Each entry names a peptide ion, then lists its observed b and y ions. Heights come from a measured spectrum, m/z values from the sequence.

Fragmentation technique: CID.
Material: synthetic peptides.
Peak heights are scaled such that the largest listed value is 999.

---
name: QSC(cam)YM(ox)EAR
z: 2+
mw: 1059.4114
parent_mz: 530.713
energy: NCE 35
msms:
- [175.119, 40, "y1"]
- [246.156, 20, "y2"]
- [375.199, 40, "y3"]
- [376.129, 20, "b3"]
- [423.168, 20, "y6^2+"]
- [522.234, 999, "y4"]
- [685.297, 40, "y5"]
- [686.227, 20, "b5"]
- [845.328, 30, "y6"]
- [886.307, 20, "b7"]

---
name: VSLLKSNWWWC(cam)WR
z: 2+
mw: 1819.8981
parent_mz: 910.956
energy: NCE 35
msms:
- [300.192, 30, "b3"]
- [361.198, 10, "y2"]
- [413.276, 40, "b4"]
- [521.229, 70, "y3"]
- [541.371, 20, "b5"]
- [597.259, 80, "y7^2+"]
- [628.403, 40, "b6"]
- [640.775, 190, "y8^2+"]
- [650.846, 70, "b10^2+"]
- [704.822, 100, "y9^2+"]
- [707.308, 250, "y4"]
- [730.861, 30, "b11^2+"]
- [742.446, 40, "b7"]
- [761.364, 70, "y10^2+"]
- [817.906, 70, "y11^2+"]
- [823.900, 30, "b12^2+"]
- [861.422, 30, "y12^2+"]
- [893.388, 999, "y5"]
- [928.525, 50, "b8"]
- [1079.467, 120, "y6"]
- [1114.604, 70, "b9"]
- [1193.510, 110, "y7"]
- [1280.542, 559, "y8"]
- [1300.684, 60, "b10"]
- [1408.637, 120, "y9"]
- [1460.714, 20, "b11"]
- [1521.721, 10, "y10"]
- [1646.794, 50, "b12"]

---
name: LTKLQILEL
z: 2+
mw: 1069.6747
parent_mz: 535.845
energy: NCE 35
msms:
- [215.139, 101, "b2"]
- [228.663, 20, "b4^2+"]
- [261.145, 182, "y2"]
- [343.234, 111, "b3"]
- [374.229, 212, "y3"]
- [405.776, 20, "b7^2+"]
- [428.779, 20, "y7^2+"]
- [456.318, 293, "b4"]
- [470.297, 999, "b8^2+"]
- [479.303, 121, "y8^2+"]
- [487.313, 252, "y4"]
- [584.377, 262, "b5"]
- [615.371, 111, "y5"]
- [697.461, 404, "b6"]
- [728.455, 151, "y6"]
- [810.545, 616, "b7"]
- [856.550, 272, "y7"]
- [939.587, 343, "b8"]
- [957.598, 61, "y8"]

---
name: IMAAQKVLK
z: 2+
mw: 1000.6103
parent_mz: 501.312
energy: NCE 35
msms:
- [147.113, 10, "y1"]
- [245.132, 160, "b2"]
- [260.197, 40, "y2"]
- [308.213, 40, "y5^2+"]
- [316.169, 50, "b3"]
- [343.732, 10, "y6^2+"]
- [359.265, 50, "y3"]
- [379.250, 380, "y7^2+"]
- [387.206, 20, "b4"]
- [444.770, 430, "y8^2+"]
- [487.360, 40, "y4"]
- [515.265, 10, "b5"]
- [615.419, 100, "y5"]
- [643.360, 20, "b6"]
- [686.456, 190, "y6"]
- [742.428, 90, "b7"]
- [757.493, 999, "y7"]
- [855.512, 150, "b8"]
- [888.534, 70, "y8"]

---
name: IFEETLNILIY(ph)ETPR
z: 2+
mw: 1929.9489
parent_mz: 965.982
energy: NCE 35
msms:
- [272.172, 20, "y2"]
- [373.219, 100, "y3"]
- [390.202, 30, "b3"]
- [502.262, 70, "y4"]
- [519.245, 70, "b4"]
- [542.776, 10, "y8^2+"]
- [620.293, 70, "b5"]
- [656.339, 20, "y10^2+"]
- [733.377, 160, "b6"]
- [745.292, 999, "y5"]
- [771.384, 40, "y12^2+"]
- [835.905, 40, "y13^2+"]
- [847.420, 130, "b7"]
- [858.376, 539, "y6"]
- [909.440, 100, "y14^2+"]
- [971.460, 230, "y7"]
- [1073.588, 280, "b9"]
- [1084.544, 210, "y8"]
- [1186.672, 370, "b10"]
- [1198.587, 480, "y9"]
- [1311.671, 130, "y10"]
- [1412.719, 140, "y11"]
- [1429.701, 140, "b11"]
- [1541.761, 40, "y12"]
- [1558.744, 120, "b12"]
- [1659.792, 120, "b13"]
- [1756.844, 10, "b14"]

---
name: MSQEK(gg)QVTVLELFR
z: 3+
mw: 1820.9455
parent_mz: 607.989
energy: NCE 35
msms:
- [175.119, 10, "y1"]
- [219.080, 20, "b2"]
- [282.661, 20, "y4^2+"]
- [322.187, 160, "y2"]
- [339.203, 30, "y5^2+"]
- [347.138, 20, "b3"]
- [359.663, 30, "b5^2+"]
- [388.737, 50, "y6^2+"]
- [423.692, 40, "b6^2+"]
- [435.271, 220, "y3"]
- [439.261, 80, "y7^2+"]
- [473.227, 230, "b7^2+"]
- [476.181, 110, "b4"]
- [488.795, 50, "y8^2+"]
- [523.750, 310, "b8^2+"]
- [552.824, 50, "y9^2+"]
- [564.314, 999, "y4"]
- [573.285, 310, "b9^2+"]
- [629.827, 210, "b10^2+"]
- [673.893, 60, "y10^2+"]
- [677.398, 699, "y5"]
- [694.348, 190, "b11^2+"]
- [718.319, 90, "b5"]
- [738.414, 50, "y11^2+"]
- [750.890, 190, "b12^2+"]
- [776.466, 260, "y6"]
- [802.444, 100, "y12^2+"]
- [824.424, 110, "b13^2+"]
- [846.377, 220, "b6"]
- [877.514, 310, "y7"]
- [945.446, 90, "b7"]
- [976.583, 30, "y8"]
- [1046.494, 20, "b8"]
- [1145.562, 20, "b9"]

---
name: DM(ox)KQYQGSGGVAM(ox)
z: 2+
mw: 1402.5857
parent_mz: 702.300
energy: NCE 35
msms:
- [237.090, 320, "y2"]
- [263.070, 280, "b2"]
- [336.159, 30, "y3"]
- [391.165, 60, "b3"]
- [393.180, 80, "y4"]
- [450.202, 230, "y5"]
- [519.223, 260, "b4"]
- [534.724, 10, "b10^2+"]
- [537.234, 140, "y6"]
- [571.269, 60, "y11^2+"]
- [584.259, 90, "b11^2+"]
- [594.255, 999, "y7"]
- [619.777, 340, "b12^2+"]
- [644.787, 190, "y12^2+"]
- [682.286, 400, "b5"]
- [722.314, 340, "y8"]
- [810.345, 859, "b6"]
- [867.367, 140, "b7"]
- [885.377, 340, "y9"]
- [954.399, 320, "b8"]
- [1011.420, 110, "b9"]
- [1013.436, 140, "y10"]
- [1068.442, 70, "b10"]
- [1141.531, 320, "y11"]
- [1167.510, 599, "b11"]
- [1238.547, 509, "b12"]

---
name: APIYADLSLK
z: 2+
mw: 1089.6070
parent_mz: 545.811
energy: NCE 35
msms:
- [169.097, 60, "b2"]
- [260.197, 10, "y2"]
- [282.181, 100, "b3"]
- [347.229, 40, "y3"]
- [405.224, 40, "y7^2+"]
- [445.245, 120, "b4"]
- [460.313, 130, "y4"]
- [461.766, 140, "y8^2+"]
- [510.292, 999, "y9^2+"]
- [516.282, 50, "b5"]
- [575.340, 110, "y5"]
- [631.309, 70, "b6"]
- [646.377, 450, "y6"]
- [744.393, 20, "b7"]
- [809.440, 739, "y7"]
- [922.524, 330, "y8"]
- [944.509, 10, "b9"]
- [1019.577, 20, "y9"]

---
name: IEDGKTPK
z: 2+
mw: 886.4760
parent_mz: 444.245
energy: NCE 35
msms:
- [147.113, 20, "y1"]
- [243.134, 310, "b2"]
- [244.166, 110, "y2"]
- [323.182, 100, "y6^2+"]
- [345.213, 90, "y3"]
- [358.161, 100, "b3"]
- [371.193, 20, "b7^2+"]
- [387.703, 110, "y7^2+"]
- [415.182, 20, "b4"]
- [530.330, 150, "y5"]
- [543.277, 110, "b5"]
- [644.325, 80, "b6"]
- [645.357, 999, "y6"]
- [741.378, 20, "b7"]
- [774.399, 180, "y7"]

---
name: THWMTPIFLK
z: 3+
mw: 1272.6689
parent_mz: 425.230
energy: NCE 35
msms:
- [147.113, 31, "y1"]
- [213.100, 46, "b3^2+"]
- [239.114, 292, "b2"]
- [260.197, 92, "y2"]
- [278.620, 77, "b4^2+"]
- [309.205, 999, "y5^2+"]
- [329.144, 707, "b5^2+"]
- [359.729, 92, "y6^2+"]
- [377.671, 108, "b6^2+"]
- [407.265, 553, "y3"]
- [434.213, 31, "b7^2+"]
- [507.747, 15, "b8^2+"]
- [520.349, 92, "y4"]
- [556.234, 184, "b4"]
- [564.289, 31, "b9^2+"]
- [617.402, 968, "y5"]
- [657.281, 292, "b5"]
- [718.450, 31, "y6"]

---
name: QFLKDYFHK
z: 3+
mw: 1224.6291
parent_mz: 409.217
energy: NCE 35
msms:
- [147.113, 60, "y1"]
- [216.124, 30, "y3^2+"]
- [276.134, 30, "b2"]
- [284.172, 70, "y2"]
- [297.655, 999, "y4^2+"]
- [316.674, 20, "b5^2+"]
- [355.169, 120, "y5^2+"]
- [389.218, 30, "b3"]
- [398.205, 420, "b6^2+"]
- [431.240, 220, "y3"]
- [471.740, 10, "b7^2+"]
- [475.758, 20, "y7^2+"]
- [517.313, 60, "b4"]
- [540.269, 460, "b8^2+"]
- [549.293, 210, "y8^2+"]
- [594.303, 150, "y4"]
- [632.340, 290, "b5"]
- [709.330, 110, "y5"]
- [795.404, 10, "b6"]
- [942.472, 10, "b7"]

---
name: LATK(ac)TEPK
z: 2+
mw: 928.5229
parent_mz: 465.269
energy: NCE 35
msms:
- [185.128, 50, "b2"]
- [244.166, 80, "y2"]
- [286.176, 10, "b3"]
- [322.684, 30, "y5^2+"]
- [373.208, 140, "y3"]
- [408.727, 20, "y7^2+"]
- [456.282, 999, "b4"]
- [474.256, 40, "y4"]
- [557.329, 10, "b5"]
- [644.361, 30, "y5"]
- [686.372, 40, "b6"]
- [745.409, 180, "y6"]
- [816.446, 30, "y7"]

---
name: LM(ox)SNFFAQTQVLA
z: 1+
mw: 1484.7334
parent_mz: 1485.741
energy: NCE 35
msms:
- [609.270, 20, "b5"]
- [659.372, 10, "y6"]
- [730.409, 30, "y7"]
- [756.339, 20, "b6"]
- [827.376, 30, "b7"]
- [877.478, 40, "y8"]
- [955.434, 170, "b8"]
- [1024.546, 40, "y9"]
- [1056.482, 120, "b9"]
- [1138.589, 30, "y10"]
- [1184.541, 230, "b10"]
- [1225.621, 30, "y11"]
- [1283.609, 999, "b11"]
- [1372.657, 10, "y12"]
- [1396.693, 879, "b12"]

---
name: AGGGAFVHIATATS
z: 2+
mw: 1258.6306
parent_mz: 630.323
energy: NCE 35
msms:
- [207.098, 226, "y2"]
- [243.109, 32, "b4"]
- [314.146, 97, "b5"]
- [379.182, 129, "y4"]
- [441.235, 32, "b10^2+"]
- [450.219, 64, "y5"]
- [461.214, 161, "b6"]
- [491.759, 129, "b11^2+"]
- [509.272, 32, "y10^2+"]
- [527.277, 774, "b12^2+"]
- [537.783, 64, "y11^2+"]
- [560.283, 322, "b7"]
- [563.304, 161, "y6"]
- [566.293, 258, "y12^2+"]
- [577.801, 999, "b13^2+"]
- [594.804, 161, "y13^2+"]
- [697.342, 64, "b8"]
- [700.362, 226, "y7"]
- [799.431, 226, "y8"]
- [810.426, 161, "b9"]
- [881.463, 741, "b10"]
- [946.499, 226, "y9"]
- [982.510, 161, "b11"]
- [1017.536, 32, "y10"]
- [1053.548, 999, "b12"]